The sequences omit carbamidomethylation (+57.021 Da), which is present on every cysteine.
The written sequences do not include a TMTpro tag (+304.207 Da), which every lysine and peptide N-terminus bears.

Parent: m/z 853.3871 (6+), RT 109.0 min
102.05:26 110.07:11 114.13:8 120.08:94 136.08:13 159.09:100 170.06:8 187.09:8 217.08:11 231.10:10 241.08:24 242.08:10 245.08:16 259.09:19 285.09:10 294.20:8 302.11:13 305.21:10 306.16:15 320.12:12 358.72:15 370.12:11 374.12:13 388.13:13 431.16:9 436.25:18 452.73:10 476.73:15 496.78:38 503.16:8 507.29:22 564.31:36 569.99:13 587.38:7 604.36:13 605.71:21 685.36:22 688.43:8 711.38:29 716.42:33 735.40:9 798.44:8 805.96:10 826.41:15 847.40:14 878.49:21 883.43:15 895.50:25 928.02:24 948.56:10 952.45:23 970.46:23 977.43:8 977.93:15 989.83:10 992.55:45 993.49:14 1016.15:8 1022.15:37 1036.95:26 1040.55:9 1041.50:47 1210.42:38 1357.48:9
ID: MAGFDGSAW(ox)DEEEEEPPDHQY(ph)YNDFPGKEPPLGGVVDMR
Confidence in the match: low
Competing matches: MAGFDGSAWDEEEEEPPDH(ox)QY(ph)YNDFPGKEPPLGGVVDMR [very low]; MAGFDGSAWDEEEEEPPDHQY(ph)YNDFP(ox)GKEPPLGGVVDMR [very low]; MAGFDGSAWDEEEEEP(ox)PDHQY(ph)YNDFPGKEPPLGGVVDMR [very low]
Annotated peaks under the best match: 102.05 = immonium E, 110.07 = immonium H, 120.08 = immonium F, 136.08 = immonium Y, 159.09 = immonium W, 305.21 = tag ion, 306.16 = y2, 320.12 = int(GFD), 370.12 = int(EEE-H2O), 374.12 = int(DEE), 388.13 = int(EEE), 436.25 = b1, 503.16 = int(DEEE), 507.29 = b2, 564.31 = b3, 587.38 = int(PGK), 711.38 = b4, 716.42 = int(PGKE), 826.41 = b5, 878.49 = y14 2+, 883.43 = b6, 952.45 = b7-H2O, 970.46 = b7, 1040.55 = y10, 1041.50 = b8

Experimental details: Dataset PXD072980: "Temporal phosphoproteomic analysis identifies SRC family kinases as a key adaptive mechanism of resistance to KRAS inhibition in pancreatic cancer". Origin (species): Homo sapiens. Sample conditions: strain: Panc 04.03; material: pancreatic cancer cells. The proteins were cleaved with trypsin. Acquisition details: instrument Orbitrap Exploris 480, fragmentation HCD.